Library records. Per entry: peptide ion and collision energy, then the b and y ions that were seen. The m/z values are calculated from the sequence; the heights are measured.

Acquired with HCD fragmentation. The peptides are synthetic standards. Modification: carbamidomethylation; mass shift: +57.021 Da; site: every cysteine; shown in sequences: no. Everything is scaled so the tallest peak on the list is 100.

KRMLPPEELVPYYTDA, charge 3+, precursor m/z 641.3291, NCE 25
205.082 54 y2
306.130 26 y3
313.694 2 b5^2+
426.742 2 b7^2+
469.193 5 y4
491.263 5 b8^2+
547.805 22 b9^2+
597.339 75 b10^2+
645.866 16 b11^2+
727.397 100 b12^2+
729.309 7 y6
808.929 70 b13^2+
859.453 55 b14^2+
897.443 4 y15^2+
916.966 16 b15^2+
1094.603 3 b9
1193.671 11 b10

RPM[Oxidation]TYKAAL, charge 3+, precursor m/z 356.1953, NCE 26
132.102 45 y1
201.102 14 b3^2+
203.139 7 y2
254.161 100 b2
283.171 2 y5^2+
401.197 8 b3
402.271 23 y4
432.723 18 b7^2+
468.242 22 b8^2+
502.244 9 b4
565.334 22 y5
665.308 16 b5
666.382 3 y6
793.403 6 b6
864.440 2 b7

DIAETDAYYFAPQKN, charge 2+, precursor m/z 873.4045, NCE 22
133.061 1 y1
229.118 20 b2
261.156 11 y2
300.155 19 b3
389.214 1 y3
429.198 15 b4
486.267 100 y4
530.246 7 b5
557.304 41 y5
645.273 6 b6
659.309 2 y11^2+
704.373 19 y6
716.310 14 b7
723.830 4 y12^2+
759.349 15 y13^2+
807.378 1 b14^2+
867.436 25 y7
879.373 16 b8
1030.499 18 y8
1042.436 12 b9
1101.536 11 y9
1189.505 14 b10
1216.563 15 y10
1260.542 23 b11
1317.611 22 y11
1446.654 8 y12
1485.653 1 b13
1517.691 8 y13

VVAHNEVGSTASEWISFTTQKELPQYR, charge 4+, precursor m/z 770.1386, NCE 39
175.119 90 y1
199.144 11 b2
282.150 9 y4^2+
325.666 8 b6^2+
407.240 18 b4
466.241 9 y3
521.283 23 b5
563.294 100 y4
632.338 19 y10^2+
650.326 68 b6
676.378 49 y5
705.872 12 y11^2+
749.388 77 y12^2+
749.394 77 b7
805.420 61 y6
805.930 15 y13^2+
806.416 65 b8
893.448 17 b9
898.970 16 y14^2+
933.515 45 y7
1061.574 18 y8
1162.621 18 y9
1263.669 24 y10
1410.738 11 y11
1497.770 26 y12

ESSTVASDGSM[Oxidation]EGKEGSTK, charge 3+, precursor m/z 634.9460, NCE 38
147.113 44 y1
217.082 20 b2
248.160 35 y2
335.193 12 y3
392.214 55 y4
491.729 18 y9^2+
521.257 43 y5
535.245 22 y10^2+
563.756 60 y11^2+
621.269 50 y12^2+
649.352 24 y6
664.785 78 y13^2+
691.791 14 b14^2+
700.304 97 y14^2+
706.373 100 y7
749.838 23 y15^2+
835.416 73 y8
982.451 28 y9
1069.483 13 y10
1126.505 30 y11
1241.531 15 y12
1328.563 17 y13
1399.601 12 y14

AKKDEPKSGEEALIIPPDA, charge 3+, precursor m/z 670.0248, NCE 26
200.139 1 b2
205.082 1 y2
302.135 13 y3
328.234 1 b3
399.187 100 y4
443.261 1 b4
512.271 3 y5
572.304 3 b5
600.299 1 b11^2+
625.356 1 y6
635.817 3 b12^2+
692.359 22 b13^2+
748.901 55 b14^2+
805.443 70 b15^2+
853.970 5 b16^2+
884.484 1 b8
941.505 1 b9
960.010 1 b18^2+
1070.548 1 b10
1199.590 1 b11
1270.627 1 b12
1383.711 1 b13
1496.796 1 b14

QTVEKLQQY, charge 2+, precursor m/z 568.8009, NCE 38
182.081 100 y1
230.114 12 b2
310.140 14 y2
438.198 3 y3
458.225 3 b4
478.264 4 b8^2+
551.282 12 y4
699.404 9 b6
808.420 10 y6
827.462 3 b7
907.488 7 y7

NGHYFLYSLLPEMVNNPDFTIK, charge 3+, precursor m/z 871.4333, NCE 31
147.113 9 y1
260.197 29 y2
508.313 24 y4
619.262 41 b5
702.845 33 y12^2+
720.393 62 y6
732.346 55 b6
834.436 25 y7
895.410 40 b7
948.479 51 y8
982.442 59 b8
1047.547 34 y9
1095.526 33 b9
1178.587 30 y10
1208.610 32 b10
1404.683 100 y12